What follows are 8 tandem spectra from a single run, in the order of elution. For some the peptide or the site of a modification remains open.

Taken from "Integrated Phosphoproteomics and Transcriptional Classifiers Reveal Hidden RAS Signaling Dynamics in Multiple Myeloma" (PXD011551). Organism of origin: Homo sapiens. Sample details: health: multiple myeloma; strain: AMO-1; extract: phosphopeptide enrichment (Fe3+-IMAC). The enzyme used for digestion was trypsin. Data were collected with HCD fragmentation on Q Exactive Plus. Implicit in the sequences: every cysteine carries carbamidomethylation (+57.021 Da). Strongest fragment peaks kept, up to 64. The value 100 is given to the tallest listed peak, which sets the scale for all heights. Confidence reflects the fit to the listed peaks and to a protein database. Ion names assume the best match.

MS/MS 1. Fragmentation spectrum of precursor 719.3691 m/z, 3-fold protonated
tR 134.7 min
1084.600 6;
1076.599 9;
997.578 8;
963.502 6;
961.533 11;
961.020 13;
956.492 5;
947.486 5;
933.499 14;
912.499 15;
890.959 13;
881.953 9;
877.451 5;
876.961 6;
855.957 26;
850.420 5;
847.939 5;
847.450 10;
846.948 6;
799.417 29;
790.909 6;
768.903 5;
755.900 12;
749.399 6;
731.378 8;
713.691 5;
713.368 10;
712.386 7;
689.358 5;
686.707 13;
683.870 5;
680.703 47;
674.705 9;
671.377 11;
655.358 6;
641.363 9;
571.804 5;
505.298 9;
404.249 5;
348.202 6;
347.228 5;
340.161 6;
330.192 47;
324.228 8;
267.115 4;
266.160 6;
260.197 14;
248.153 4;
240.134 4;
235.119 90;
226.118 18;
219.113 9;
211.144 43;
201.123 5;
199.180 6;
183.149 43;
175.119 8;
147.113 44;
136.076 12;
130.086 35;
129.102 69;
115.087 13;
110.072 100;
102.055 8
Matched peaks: 110.072 [imm. H], 129.102 [y1-H2O], 130.086 [y1-NH3], 147.113 [y1], 183.149 [internal-PL-CO], 201.123 [internal-LS], 211.144 [internal-PL], 226.118 [internal-PQ], 235.119 [b2], 260.197 [y2], 324.228 [internal-PLL], 330.192 [b3-H2O], 340.161 [internal-GGPQ], 347.228 [y3], 348.202 [b3], 404.249 [y4], 505.298 [y5], 655.358 [y13-H3PO4²⁺], 683.870 [y14-H3PO4²⁺], 686.707 [precursor-H3PO4³⁺], 712.386 [y15-H3PO4²⁺], 713.368 [precursor-H2O³⁺], 713.691 [precursor-NH3³⁺], 731.378 [b8-H2O], 749.399 [b8], 755.900 [y16-H3PO4²⁺], 799.417 [y17-H3PO4²⁺], 855.957 [y18-H3PO4²⁺], 912.499 [y19-H3PO4²⁺], 956.492 [b10-H2O], 961.020 [y20-H3PO4²⁺], 997.578 [y10-H2O], 1084.600 [y11-H3PO4]
First choice: HPLLSSGGPQS(ph)PLRGSTGSLK (prob. 0.50); else HPLLSSGGPQSPLRGS(ph)TGSLK (prob. 0.45)
The doubt is over which residue is modified.
Source protein: Calmodulin-regulated spectrin-associated protein 3 (CAMSAP3, Q9P1Y5)
Residues: 358-378
Observed mass: 2155.085 Da

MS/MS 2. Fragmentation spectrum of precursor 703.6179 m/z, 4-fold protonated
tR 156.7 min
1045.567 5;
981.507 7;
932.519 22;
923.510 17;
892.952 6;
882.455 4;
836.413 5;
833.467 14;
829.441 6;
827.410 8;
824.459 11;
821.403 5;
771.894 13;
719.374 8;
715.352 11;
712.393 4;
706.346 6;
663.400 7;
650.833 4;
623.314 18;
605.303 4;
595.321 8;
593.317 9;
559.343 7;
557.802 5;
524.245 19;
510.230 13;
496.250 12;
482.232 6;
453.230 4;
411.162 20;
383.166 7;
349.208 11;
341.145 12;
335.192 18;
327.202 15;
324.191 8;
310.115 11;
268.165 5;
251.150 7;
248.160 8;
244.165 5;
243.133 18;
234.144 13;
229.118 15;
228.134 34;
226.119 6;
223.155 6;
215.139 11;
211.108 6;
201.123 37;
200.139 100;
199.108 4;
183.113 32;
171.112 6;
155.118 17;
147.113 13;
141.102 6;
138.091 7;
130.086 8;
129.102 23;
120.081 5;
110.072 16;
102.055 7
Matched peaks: 110.072 [imm. H], 129.102 [y1-H2O], 130.086 [y1-NH3], 147.113 [y1], 200.139 [a2], 211.108 [b2-NH3], 228.134 [b2], 234.144 [y2], 310.115 [internal-GDH], 327.202 [b3], 335.192 [y3], 341.145 [internal-PQD], 411.162 [internal-TGDH], 663.400 [y12-H3PO4²⁺], 712.393 [y12²⁺], 833.467 [y15-H3PO4²⁺], 882.455 [y15²⁺], 932.519 [y17-H3PO4²⁺], 981.507 [y17²⁺]
First choice: NLVTGDHIPTPQDLPQRKS(ph)SLVTSK (prob. 0.45); else NLVTGDHIPTPQDLPQRKSS(ph)LVTSK (prob. 0.40)
The doubt is over which residue is modified.
Source protein: Alpha-endosulfine (ENSA, O43768)
Residues: 90-114
Observed mass: 2810.442 Da

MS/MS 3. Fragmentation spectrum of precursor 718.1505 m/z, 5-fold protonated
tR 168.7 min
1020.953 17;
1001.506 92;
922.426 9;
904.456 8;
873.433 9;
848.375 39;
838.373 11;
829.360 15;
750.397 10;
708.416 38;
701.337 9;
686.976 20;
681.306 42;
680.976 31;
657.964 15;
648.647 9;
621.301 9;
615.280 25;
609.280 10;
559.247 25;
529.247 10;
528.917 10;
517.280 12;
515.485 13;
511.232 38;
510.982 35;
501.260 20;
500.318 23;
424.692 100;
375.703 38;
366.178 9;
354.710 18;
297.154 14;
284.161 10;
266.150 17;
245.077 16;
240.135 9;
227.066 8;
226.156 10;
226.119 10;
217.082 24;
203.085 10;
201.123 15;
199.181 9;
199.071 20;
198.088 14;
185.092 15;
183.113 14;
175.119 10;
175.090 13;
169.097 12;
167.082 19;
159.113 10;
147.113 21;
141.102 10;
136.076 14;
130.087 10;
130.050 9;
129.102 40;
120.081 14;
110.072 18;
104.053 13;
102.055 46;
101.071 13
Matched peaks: 101.071 [imm. Q], 102.055 [imm. E], 104.053 [imm. M], 129.102 [y1-H2O], 130.087 [y1-NH3], 141.102 [internal-PA-CO], 147.113 [y1], 167.082 [internal-SP-H2O], 169.097 [internal-PA], 175.090 [internal-MA-CO], 185.092 [internal-SP], 199.071 [internal-SE-H2O], 201.123 [y2-NH3], 203.085 [internal-MA], 217.082 [internal-SE], 226.156 [internal-PK], 266.150 [internal-VPS-H2O], 284.161 [internal-VPS], 297.154 [internal-PAQ], 375.703 [b7-H3PO4²⁺], 424.692 [b7²⁺], 501.260 [y10²⁺], 559.247 [b15³⁺], 615.280 [b17³⁺], 621.301 [y6], 657.964 [b18³⁺], 686.976 [b19³⁺], 750.397 [b7-H3PO4], 829.360 [b15-H2O²⁺], 838.373 [b15²⁺], 848.375 [b7], 873.433 [b17-H3PO4²⁺], 904.456 [y9], 1001.506 [y10], 1020.953 [b19-H2O²⁺]
First choice: RRVS(ph)GPDPKPGSNCSPAQSVLSEVPSVPTNGMAK (prob. 0.90)
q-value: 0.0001
Source protein: Ubiquitin-like modifier-activating enzyme 1 (UBA1, P22314)
Residues: 10-43
Observed mass: 3585.716 Da

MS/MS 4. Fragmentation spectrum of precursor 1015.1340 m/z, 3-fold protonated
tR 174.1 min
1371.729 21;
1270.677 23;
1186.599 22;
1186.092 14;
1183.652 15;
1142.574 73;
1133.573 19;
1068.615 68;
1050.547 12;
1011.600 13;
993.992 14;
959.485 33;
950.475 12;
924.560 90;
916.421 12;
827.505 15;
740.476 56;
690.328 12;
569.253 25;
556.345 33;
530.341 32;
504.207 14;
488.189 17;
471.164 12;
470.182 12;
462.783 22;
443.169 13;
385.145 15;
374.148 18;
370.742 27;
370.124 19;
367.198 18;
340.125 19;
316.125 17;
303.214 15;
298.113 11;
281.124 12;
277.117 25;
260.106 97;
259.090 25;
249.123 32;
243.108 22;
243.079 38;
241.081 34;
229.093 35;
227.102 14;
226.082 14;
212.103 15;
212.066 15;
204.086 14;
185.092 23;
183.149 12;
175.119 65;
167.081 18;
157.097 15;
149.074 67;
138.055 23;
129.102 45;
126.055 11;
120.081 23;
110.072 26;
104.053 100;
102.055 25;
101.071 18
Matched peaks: 101.071 [imm. Q], 104.053 [imm. M], 120.081 [imm. F], 157.097 [internal-SP-CO], 167.081 [internal-SP-H2O], 175.119 [y1], 185.092 [internal-SP], 212.103 [internal-PN], 229.093 [internal-NN], 243.079 [b2-NH3], 243.108 [internal-QN], 249.123 [internal-FT], 260.106 [b2], 298.113 [internal-NNS-H2O], 303.214 [y2], 316.125 [internal-NNS], 370.742 [y7²⁺], 374.148 [b3], 462.783 [y9²⁺], 470.182 [b4-H2O], 471.164 [b4-NH3], 488.189 [b4], 530.341 [y5], 740.476 [y7], 827.505 [y8], 924.560 [y9], 950.475 [y19-H2O²⁺], 959.485 [y19²⁺], 993.992 [y20-H3PO4²⁺], 1011.600 [y10], 1050.547 [y21-H3PO4²⁺], 1068.615 [y11], 1142.574 [y23-H3PO4²⁺], 1183.652 [y12], 1186.092 [y24-H3PO4²⁺], 1186.599 [y24-H3PO4²⁺+i], 1270.677 [y13], 1371.729 [y14]
First choice: MQNNSSPSIS(ph)PNTSFTSDGSPSPLGGIKR (prob. 0.85); else MQNNSSPSISPNTS(ph)FTSDGSPSPLGGIKR (prob. 0.10)
The doubt is over which residue is modified.
Source protein: 5'-3' exoribonuclease 2 (XRN2, Q9H0D6)
Residues: 466-494
Observed mass: 3042.380 Da

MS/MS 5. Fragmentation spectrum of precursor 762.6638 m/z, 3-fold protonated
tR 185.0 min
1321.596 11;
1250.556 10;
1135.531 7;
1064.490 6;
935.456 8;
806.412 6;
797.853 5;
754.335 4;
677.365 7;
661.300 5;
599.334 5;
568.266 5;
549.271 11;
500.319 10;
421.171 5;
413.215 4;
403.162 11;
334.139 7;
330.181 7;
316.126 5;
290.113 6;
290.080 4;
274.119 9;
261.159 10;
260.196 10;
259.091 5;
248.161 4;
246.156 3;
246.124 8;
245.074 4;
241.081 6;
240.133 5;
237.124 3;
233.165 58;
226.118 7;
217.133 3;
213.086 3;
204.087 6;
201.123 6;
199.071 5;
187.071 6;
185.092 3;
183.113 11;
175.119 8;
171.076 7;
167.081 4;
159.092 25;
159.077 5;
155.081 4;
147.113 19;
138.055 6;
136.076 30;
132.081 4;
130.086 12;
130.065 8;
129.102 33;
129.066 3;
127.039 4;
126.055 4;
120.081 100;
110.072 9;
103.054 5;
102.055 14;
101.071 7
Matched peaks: 102.055 [imm. E], 120.081 [imm. F], 129.102 [y1-H2O], 130.086 [y1-NH3], 136.076 [imm. Y], 147.113 [y1], 159.077 [internal-AD-CO], 159.092 [imm. W], 187.071 [internal-AD], 233.165 [a2], 241.081 [internal-EE-H2O], 246.124 [internal-SW-CO], 259.091 [internal-EE], 260.196 [y2], 261.159 [b2], 274.119 [internal-SW], 290.080 [internal-CE], 330.181 [b3-H3PO4], 403.162 [internal-CEL], 549.271 [y4], 568.266 [y9²⁺], 661.300 [y11²⁺], 677.365 [y5], 754.335 [y12²⁺], 797.853 [y13²⁺], 806.412 [y6], 935.456 [y7], 1064.490 [y8], 1135.531 [y9], 1250.556 [y10], 1321.596 [y11]
First choice: FIS(ph)TYSWADAEEEKCELK (prob. 0.60); else FISTY(ph)SWADAEEEKCELK (prob. 0.20); else FIST(ph)YSWADAEEEKCELK (prob. 0.15)
The doubt is over which residue is modified.
Source protein: Inositol 1,4,5-triphosphate receptor associated 2 (IRAG2, Q12912)
Residues: 422-439
Observed mass: 2284.970 Da

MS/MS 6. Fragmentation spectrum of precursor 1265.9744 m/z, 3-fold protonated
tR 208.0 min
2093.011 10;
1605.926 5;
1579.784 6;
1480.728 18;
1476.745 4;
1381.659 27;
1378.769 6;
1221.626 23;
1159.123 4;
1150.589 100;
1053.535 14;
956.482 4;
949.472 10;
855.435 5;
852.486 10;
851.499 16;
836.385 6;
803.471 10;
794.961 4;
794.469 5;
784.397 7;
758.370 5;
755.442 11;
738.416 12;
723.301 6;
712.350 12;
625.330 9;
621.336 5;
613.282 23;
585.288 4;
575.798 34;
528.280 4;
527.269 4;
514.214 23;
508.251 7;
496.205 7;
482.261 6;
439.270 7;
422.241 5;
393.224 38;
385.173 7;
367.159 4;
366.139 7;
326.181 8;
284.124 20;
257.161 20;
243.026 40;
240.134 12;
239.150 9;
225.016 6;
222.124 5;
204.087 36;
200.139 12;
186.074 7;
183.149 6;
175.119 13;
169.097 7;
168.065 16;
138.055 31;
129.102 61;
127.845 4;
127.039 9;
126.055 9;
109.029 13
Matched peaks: 169.097 [internal-PA], 175.119 [y1], 200.139 [internal-AK], 239.150 [b2-H2O], 240.134 [b2-NH3], 257.161 [b2], 284.124 [internal-PAD], 326.181 [b3-H3PO4], 385.173 [internal-PADT], 393.224 [y3], 439.270 [b4-H3PO4], 508.251 [y4], 514.214 [internal-PADTE], 527.269 [y9²⁺], 575.798 [y10²⁺], 613.282 [internal-PADTEV], 621.336 [y5], 625.330 [b6-H3PO4], 723.301 [b6], 738.416 [b7-H3PO4], 784.397 [y6], 803.471 [b16-H3PO4²⁺], 836.385 [b7], 851.499 [b8-H3PO4], 855.435 [y7], 949.472 [b8], 956.482 [y8], 1053.535 [y9], 1150.589 [y10], 1221.626 [y11], 1378.769 [b14-H3PO4], 1381.659 [y12], 1476.745 [b14], 1480.728 [y13], 1579.784 [y14], 1605.926 [b16-H3PO4], 2093.011 [y19]
First choice: KQS(ph)LGELIGTLNAAKVPADTEVVCAPPTAYIDFAR (prob. 0.99)
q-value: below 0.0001
Source protein: Triosephosphate isomerase (TPI1, P60174)
Residues: 19-53
Observed mass: 3794.901 Da

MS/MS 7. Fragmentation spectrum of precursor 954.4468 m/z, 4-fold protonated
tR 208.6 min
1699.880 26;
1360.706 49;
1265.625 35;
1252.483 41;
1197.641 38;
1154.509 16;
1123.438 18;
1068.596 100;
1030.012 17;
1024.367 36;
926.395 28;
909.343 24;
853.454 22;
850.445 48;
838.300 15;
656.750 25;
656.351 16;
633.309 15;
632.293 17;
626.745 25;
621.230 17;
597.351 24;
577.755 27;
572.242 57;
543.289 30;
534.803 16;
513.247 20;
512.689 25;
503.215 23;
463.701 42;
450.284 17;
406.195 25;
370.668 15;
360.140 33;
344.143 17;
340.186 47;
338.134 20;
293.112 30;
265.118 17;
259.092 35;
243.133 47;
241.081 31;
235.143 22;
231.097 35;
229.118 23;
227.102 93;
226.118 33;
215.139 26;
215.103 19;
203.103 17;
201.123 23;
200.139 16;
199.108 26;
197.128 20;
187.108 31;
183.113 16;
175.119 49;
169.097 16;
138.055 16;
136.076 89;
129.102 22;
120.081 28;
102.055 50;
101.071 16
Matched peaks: 102.055 [imm. E], 120.081 [imm. F], 136.076 [imm. Y], 169.097 [internal-PA], 175.119 [y1], 183.113 [internal-VT-H2O], 187.108 [internal-DV-CO], 199.108 [internal-EP-CO], 201.123 [internal-VT], 203.103 [internal-TE-CO], 215.103 [internal-DV], 215.139 [internal-EI-CO], 227.102 [internal-EP], 229.118 [internal-VE], 231.097 [internal-TE], 241.081 [internal-EE-H2O], 243.133 [internal-EI], 259.092 [internal-EE], 265.118 [internal-EY-CO], 293.112 [internal-EY], 340.186 [internal-PEI], 344.143 [internal-DVE], 360.140 [internal-TEE], 370.668 [b8-H3PO4²⁺], 406.195 [internal-IEY], 450.284 [y3], 463.701 [b10-H3PO4²⁺], 503.215 [b5], 512.689 [b10²⁺], 534.803 [y8²⁺], 572.242 [b6-H3PO4], 577.755 [b12-H3PO4²⁺], 597.351 [y4], 626.745 [b12²⁺], 632.293 [internal-PEIYE], 838.300 [b8], 850.445 [y13²⁺], 909.343 [b9], 926.395 [b10-H3PO4], 1024.367 [b10], 1030.012 [y16²⁺], 1068.596 [y8], 1123.438 [b11], 1154.509 [b12-H3PO4], 1197.641 [y9], 1252.483 [b12], 1360.706 [y10], 1699.880 [y13]
First choice: SRGSDS(ph)PAADVEIEYVTEEPEIYEPNFIFFKR (prob. 0.85)
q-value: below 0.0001
Source protein: Splicing factor 3B subunit 2 (SF3B2, Q13435)
Residues: 357-388
Observed mass: 3813.758 Da

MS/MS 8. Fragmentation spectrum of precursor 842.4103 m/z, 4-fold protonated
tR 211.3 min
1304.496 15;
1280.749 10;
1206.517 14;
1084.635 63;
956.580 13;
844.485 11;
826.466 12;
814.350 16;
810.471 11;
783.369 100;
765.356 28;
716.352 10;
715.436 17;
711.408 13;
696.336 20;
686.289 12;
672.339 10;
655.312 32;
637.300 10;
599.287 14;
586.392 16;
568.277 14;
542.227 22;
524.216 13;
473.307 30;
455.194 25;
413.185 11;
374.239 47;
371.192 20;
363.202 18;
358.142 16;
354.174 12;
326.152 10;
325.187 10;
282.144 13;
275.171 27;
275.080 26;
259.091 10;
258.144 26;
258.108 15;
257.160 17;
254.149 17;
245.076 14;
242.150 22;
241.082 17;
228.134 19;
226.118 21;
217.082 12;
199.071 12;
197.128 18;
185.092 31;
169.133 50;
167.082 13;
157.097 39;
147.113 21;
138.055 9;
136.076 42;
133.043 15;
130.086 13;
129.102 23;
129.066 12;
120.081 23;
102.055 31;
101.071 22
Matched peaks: 101.071 [imm. Q], 102.055 [imm. E], 129.066 [internal-GA], 129.102 [y1-H2O], 130.086 [y1-NH3], 133.043 [imm. C(cam)], 147.113 [y1], 157.097 [a2], 167.082 [b2-H2O], 169.133 [internal-PV-CO], 185.092 [b2], 197.128 [internal-PV], 199.071 [internal-SE-H2O], 217.082 [internal-SE], 226.118 [internal-QP], 228.134 [internal-VQ], 242.150 [internal-LQ], 254.149 [a3], 257.160 [y2-H2O], 258.108 [internal-QE], 258.144 [y2-NH3], 275.080 [internal-CN], 275.171 [y2], 282.144 [b3], 325.187 [internal-PVGA], 326.152 [internal-PPM], 354.174 [internal-PQQ], 358.142 [internal-PME], 371.192 [internal-ELQ], 374.239 [y3], 413.185 [b4], 455.194 [internal-PPME], 473.307 [y4], 524.216 [b5-H2O], 542.227 [b5], 568.277 [internal-PPMEL], 586.392 [y5], 599.287 [internal-PMELQ], 637.300 [b6-H2O], 655.312 [b6], 686.289 [internal-PPVS(ph)PQ], 696.336 [internal-PPMELQ], 715.436 [y6], 765.356 [b7-H2O], 783.369 [b7], 826.466 [y7-NH3], 956.580 [y8], 1084.635 [y10], 1280.749 [y12]
First choice: SPPMELQPPVS(ph)PQQSECNPVGALQELVVQK (prob. 0.85); else SPPMELQPPVSPQQS(ph)ECNPVGALQELVVQK (prob. 0.10)
The doubt is over which residue is modified.
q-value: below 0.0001
Source protein: RISC-loading complex subunit TARBP2 (TARBP2, Q15633)
Residues: 142-171
Observed mass: 3365.612 Da